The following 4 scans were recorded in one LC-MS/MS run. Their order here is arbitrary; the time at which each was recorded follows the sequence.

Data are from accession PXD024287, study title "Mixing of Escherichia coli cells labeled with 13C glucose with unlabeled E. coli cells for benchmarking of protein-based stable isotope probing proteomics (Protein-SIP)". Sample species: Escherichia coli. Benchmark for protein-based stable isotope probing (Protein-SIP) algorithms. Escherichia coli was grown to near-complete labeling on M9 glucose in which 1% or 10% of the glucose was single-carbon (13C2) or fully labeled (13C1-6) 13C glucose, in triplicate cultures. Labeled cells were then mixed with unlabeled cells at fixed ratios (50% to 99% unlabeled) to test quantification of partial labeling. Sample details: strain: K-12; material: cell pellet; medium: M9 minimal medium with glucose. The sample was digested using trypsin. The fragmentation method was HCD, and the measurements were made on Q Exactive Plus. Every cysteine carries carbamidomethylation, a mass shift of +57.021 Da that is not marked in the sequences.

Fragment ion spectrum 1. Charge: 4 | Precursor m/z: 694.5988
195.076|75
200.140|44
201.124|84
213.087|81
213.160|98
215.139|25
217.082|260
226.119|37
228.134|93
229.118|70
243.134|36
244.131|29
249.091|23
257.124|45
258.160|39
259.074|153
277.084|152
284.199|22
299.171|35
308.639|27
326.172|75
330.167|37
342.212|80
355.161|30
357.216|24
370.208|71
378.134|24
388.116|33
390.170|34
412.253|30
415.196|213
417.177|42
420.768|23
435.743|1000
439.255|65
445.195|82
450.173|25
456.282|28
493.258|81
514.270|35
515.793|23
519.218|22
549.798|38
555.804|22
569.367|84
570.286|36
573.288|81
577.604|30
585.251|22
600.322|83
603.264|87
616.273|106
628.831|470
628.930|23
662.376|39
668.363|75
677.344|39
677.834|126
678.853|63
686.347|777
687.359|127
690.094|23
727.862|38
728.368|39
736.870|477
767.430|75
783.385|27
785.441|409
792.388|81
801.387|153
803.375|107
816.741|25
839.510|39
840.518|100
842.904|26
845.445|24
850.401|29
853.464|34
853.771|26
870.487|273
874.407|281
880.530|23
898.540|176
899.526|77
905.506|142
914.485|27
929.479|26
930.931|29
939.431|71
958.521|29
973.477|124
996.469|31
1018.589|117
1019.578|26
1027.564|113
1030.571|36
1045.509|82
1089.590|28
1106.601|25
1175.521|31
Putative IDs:
  TDLDKLVIEM(+15.99)ETN(+0.98)GTIDPEEAIRR - 0.99
Assignments:
y7²⁺ 435.743
y12²⁺ 686.347
y13²⁺ 736.870
y11²⁺ 628.831
b7 785.441
y7 870.487
b2 217.082
internal EM(+15.99)-H2O 259.074
y14²⁺ 801.387
internal EM(+15.99) 277.084
y12-NH3²⁺ 677.834
b9 1027.564
internal LV 213.160
internal DL-CO 201.124
y10²⁺ 600.322
y18²⁺ 1045.509
b4 445.195
y8²⁺ 493.258
internal DP 213.087
y14-H2O²⁺ 792.388
b5 573.288
internal IDP 326.172
b6-H2O 668.363
b7-H2O 767.430
y16²⁺ 939.431
internal DL 229.118
y12-H2O²⁺ 677.344
y13-H2O²⁺+i 728.368
y9²⁺ 549.798
y13-H2O²⁺ 727.862
b3 330.167
internal IE 243.134
internal IEM(+15.99) 390.170
y7-NH3 853.464
y16-NH3²⁺ 930.931
internal DK 244.131
internal DKLV 456.282
y22³⁺ 853.771
internal TI 215.139
internal M(+15.99)ET 378.134
internal LDK 357.216
internal EM(+15.99)-CO 249.091
precursor-H2O⁴⁺ 690.094
RT (min): 96.7

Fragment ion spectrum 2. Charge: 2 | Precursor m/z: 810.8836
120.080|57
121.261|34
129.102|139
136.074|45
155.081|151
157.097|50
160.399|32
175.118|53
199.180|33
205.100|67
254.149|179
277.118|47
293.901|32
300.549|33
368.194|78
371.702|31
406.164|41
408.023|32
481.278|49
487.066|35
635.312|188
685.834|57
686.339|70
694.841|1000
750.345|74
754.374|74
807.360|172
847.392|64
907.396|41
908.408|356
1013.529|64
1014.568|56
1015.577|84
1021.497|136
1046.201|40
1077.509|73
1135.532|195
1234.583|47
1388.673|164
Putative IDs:
  TMPGVNLTGN(+0.98)STSGQR - 0.98
Assignments:
y14²⁺ 694.841
y9 908.408
y11 1135.532
y6 635.312
internal PGV 254.149
y8 807.360
y14 1388.673
internal PG 155.081
internal GV-CO 129.102
y10 1021.497
internal PGVN 368.194
y7 750.345
y14-H2O²⁺+i 686.339
a2 205.100
y14-H2O²⁺ 685.834
y1 175.118
internal GV 157.097
internal PGVNL 481.278
RT (min): 64.5

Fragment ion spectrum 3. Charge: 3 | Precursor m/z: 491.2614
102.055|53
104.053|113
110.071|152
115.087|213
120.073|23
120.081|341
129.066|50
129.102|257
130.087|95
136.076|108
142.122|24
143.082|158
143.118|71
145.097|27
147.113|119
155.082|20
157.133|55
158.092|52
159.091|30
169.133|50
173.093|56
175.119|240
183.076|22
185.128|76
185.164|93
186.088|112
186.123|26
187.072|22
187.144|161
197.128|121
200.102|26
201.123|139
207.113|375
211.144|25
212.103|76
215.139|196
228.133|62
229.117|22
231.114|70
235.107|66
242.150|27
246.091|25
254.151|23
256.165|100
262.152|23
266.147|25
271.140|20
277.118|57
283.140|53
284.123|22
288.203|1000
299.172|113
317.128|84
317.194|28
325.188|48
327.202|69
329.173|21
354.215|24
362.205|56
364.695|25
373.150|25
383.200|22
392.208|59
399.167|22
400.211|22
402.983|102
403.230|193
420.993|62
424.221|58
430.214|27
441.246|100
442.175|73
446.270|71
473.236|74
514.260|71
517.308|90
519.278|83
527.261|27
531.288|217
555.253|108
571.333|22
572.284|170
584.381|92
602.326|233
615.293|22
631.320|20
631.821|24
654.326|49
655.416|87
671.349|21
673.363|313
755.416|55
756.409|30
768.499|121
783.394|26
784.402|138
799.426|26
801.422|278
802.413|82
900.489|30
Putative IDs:
  AALANMVQAAQN(+0.98)LR - 0.99
Assignments:
y2 288.203
y6 673.363
y7 801.422
y1 175.119
y5 602.326
y4 531.288
a2 115.087
y3 403.230
b6 572.284
b2 143.082
internal N(+0.98)L-CO 201.123
y7-NH3 784.402
internal LAN 299.172
imm. M 104.053
internal AN 186.088
b3 256.165
b5 441.246
internal ANM 317.128
internal AL 185.128
y4-NH3 514.260
b4 327.202
internal VQ 228.133
b5-NH3 424.221
internal AL-CO 157.133
y1-NH3 158.092
b7-NH3 654.326
y8 900.489
internal LANM 430.214
internal QA 200.102
y4²⁺ 266.147
internal NM 246.091
internal N(+0.98)L 229.117
b7 671.349
internal QAA 271.140
RT (min): 75.6

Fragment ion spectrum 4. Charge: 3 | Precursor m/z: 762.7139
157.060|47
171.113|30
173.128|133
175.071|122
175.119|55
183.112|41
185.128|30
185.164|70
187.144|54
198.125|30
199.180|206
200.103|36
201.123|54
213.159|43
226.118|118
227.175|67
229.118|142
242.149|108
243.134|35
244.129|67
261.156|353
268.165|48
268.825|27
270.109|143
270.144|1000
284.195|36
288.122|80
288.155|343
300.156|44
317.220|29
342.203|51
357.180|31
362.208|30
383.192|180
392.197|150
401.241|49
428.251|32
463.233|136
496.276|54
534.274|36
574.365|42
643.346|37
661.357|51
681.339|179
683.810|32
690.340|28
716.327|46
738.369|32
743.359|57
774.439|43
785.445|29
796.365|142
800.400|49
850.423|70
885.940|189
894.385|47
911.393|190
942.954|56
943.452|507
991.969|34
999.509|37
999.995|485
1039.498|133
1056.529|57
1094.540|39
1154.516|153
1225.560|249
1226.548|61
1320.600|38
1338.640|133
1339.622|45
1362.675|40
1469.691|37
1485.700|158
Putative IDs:
  SSILDATIFLADKN(+0.98)DFAAMNK - 0.99
Assignments:
b3-H2O 270.144
y17²⁺ 943.452
y18²⁺ 999.995
y2 261.156
b3 288.155
y11 1225.560
internal IL-CO 199.180
y8 911.393
y16²⁺ 885.940
y6 681.339
y13 1485.700
y10 1154.516
y3 392.197
y7 796.365
internal LD 229.118
y4 463.233
y9 1039.498
internal SI-CO 173.128
y12 1338.640
b2 175.071
y15²⁺ 850.423
y2-NH3 244.129
internal IL 227.175
y19²⁺ 1056.529
y13²⁺ 743.359
internal SI 201.123
internal ILD 342.203
b4 401.241
b2-H2O 157.060
internal LDA 300.156
internal SI-H2O 183.112
y5 534.274
internal LADK 428.251
internal LA 185.128
internal TIF 362.208
RT (min): 105.5